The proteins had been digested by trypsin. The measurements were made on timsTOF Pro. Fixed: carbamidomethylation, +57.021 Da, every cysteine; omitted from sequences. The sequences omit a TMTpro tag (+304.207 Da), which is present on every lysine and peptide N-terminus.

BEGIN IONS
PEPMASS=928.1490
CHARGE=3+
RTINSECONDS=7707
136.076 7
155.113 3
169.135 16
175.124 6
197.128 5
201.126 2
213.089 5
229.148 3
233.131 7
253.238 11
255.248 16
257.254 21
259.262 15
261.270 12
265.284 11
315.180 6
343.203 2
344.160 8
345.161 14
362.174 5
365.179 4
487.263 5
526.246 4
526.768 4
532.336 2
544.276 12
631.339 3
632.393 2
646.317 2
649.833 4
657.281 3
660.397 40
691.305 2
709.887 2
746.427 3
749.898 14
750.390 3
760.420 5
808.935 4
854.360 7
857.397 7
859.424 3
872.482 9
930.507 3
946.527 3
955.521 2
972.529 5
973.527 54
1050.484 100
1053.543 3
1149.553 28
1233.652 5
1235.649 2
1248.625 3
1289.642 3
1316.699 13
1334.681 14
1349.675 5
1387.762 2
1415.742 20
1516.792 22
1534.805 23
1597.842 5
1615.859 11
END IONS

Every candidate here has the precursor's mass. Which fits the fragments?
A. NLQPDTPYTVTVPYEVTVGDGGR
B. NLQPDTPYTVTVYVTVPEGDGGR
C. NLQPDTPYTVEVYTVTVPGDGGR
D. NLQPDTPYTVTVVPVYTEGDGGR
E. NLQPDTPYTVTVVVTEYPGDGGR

D, NLQPDTPYTVTVVPVYTEGDGGR. Matched fragment ions of the b and y series: 10 for A, 11 for B, 7 for C, 13 for D and 11 for E.

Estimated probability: 99%
Identified fragments:
| m/z | ion |
|---|---|
| 136.076 | immonium Y |
| 169.135 | internal VP-CO |
| 197.128 | internal VP |
| 213.089 | internal PD |
| 344.160 | internal TPY-H2O |
| 362.174 | internal TPY |
| 532.336 | b2 |
| 632.393 | a3 |
| 660.397 | b3 |
| 691.305 | y7 |
| 854.360 | y8 |
| 872.482 | b5 |
| 955.521 | b6-H2O |
| 973.527 | b6 |
| 1050.484 | y10 |
| 1053.543 | b7-NH3 |
| 1149.553 | y11 |
| 1233.652 | b8 |
| 1248.625 | y12 |
| 1316.699 | b9-H2O |
| 1334.681 | b9 |
| 1349.675 | y13 |
| 1415.742 | b10-H2O |
| 1516.792 | b11-H2O |
| 1534.805 | b11 |
| 1615.859 | b12-H2O |